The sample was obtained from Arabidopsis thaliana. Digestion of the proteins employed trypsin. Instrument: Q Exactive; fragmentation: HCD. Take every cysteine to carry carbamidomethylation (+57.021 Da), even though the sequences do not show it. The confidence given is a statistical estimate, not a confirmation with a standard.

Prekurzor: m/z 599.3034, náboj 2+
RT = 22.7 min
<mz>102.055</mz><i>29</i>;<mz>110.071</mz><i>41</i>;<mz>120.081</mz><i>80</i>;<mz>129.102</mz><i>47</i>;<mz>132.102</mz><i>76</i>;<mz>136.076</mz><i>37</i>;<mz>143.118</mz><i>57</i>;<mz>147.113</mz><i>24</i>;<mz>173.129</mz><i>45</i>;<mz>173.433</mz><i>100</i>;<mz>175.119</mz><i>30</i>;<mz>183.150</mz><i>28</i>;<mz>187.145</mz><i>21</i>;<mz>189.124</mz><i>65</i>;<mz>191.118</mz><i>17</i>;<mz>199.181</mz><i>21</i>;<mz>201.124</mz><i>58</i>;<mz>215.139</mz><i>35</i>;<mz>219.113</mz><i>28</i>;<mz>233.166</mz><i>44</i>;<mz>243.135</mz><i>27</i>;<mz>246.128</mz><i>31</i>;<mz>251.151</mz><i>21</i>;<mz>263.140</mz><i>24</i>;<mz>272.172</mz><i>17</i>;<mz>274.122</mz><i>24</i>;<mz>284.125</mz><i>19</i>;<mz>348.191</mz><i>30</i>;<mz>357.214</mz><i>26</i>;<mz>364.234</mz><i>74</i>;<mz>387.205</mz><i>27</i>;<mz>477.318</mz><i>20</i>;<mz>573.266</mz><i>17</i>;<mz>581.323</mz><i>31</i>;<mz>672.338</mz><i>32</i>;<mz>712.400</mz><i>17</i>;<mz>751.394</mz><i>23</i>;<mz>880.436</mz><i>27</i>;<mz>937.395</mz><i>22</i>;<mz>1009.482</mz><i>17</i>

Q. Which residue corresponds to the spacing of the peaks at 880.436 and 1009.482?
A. It works out to 129.046, which fits glutamate (E) (residue mass 129.043).

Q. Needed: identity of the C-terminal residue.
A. Leucine or isoleucine (L/I)

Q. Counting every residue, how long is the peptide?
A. Peptide length = 10 residues.

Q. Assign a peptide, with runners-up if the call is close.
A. ILHICNEEGL
Confidence in the match: secure, 99%
Competing matches: none found

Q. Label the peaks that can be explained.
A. y1 (132.102), y2 (189.124), b3 (364.234), b4 (477.318), b6 (751.394), b7 (880.436), b8 (1009.482), a2 (199.181), E immonium (102.055), H immonium (110.071)

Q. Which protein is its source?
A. Replication factor C subunit 4 (RFC4, Q93ZX1), residues 183 to 192; number of other genes with the same peptide: 1.

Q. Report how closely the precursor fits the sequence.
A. The expected m/z is 599.3003, making the error +5.2 ppm.

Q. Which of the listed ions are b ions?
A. b3, b4, b6, b7 and b8.

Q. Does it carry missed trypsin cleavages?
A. None.